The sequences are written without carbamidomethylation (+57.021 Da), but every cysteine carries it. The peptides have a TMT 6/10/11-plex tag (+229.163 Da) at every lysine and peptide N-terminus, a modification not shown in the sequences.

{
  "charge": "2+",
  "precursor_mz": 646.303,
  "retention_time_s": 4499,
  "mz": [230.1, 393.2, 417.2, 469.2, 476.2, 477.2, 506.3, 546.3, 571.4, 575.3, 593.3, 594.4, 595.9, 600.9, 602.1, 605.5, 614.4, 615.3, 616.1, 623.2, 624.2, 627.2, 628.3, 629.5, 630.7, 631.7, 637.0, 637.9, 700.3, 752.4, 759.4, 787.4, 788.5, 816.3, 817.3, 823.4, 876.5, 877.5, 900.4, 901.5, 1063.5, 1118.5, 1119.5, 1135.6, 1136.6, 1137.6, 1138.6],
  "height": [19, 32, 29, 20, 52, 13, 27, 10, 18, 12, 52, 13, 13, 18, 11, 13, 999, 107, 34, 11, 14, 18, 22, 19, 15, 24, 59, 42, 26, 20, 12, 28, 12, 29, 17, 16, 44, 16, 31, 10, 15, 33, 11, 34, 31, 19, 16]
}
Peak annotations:
469.2: y3 +FFR
816.3: y6 +AM[+15.9949]E
476.2: b2 +MD
477.2: b2 isotope
817.3: y6 isotope
Candidates:
1. MDAM[+15.9949]EFFR (confidence 0.90)
Mods: oxidation on M4 | Formula: C54[13C]4H87N12[15N]O16S2 | Backbone bonds with an ion: 2 of 7 | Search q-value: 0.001 | Order not shown by the fragments: M1-D2, A3-E5, F6-R8

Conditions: The sample was obtained from Synechococcus elongatus PCC 7942 = FACHB-805. Sample details: strain: PCC 7942; time: dawn; extract: soluble supernatant fraction. Proteins were digested with trypsin. Fragmentation: CID; instrument: Orbitrap Fusion Lumos. Low-resolution MS/MS; allow 0.5 m/z on fragment masses.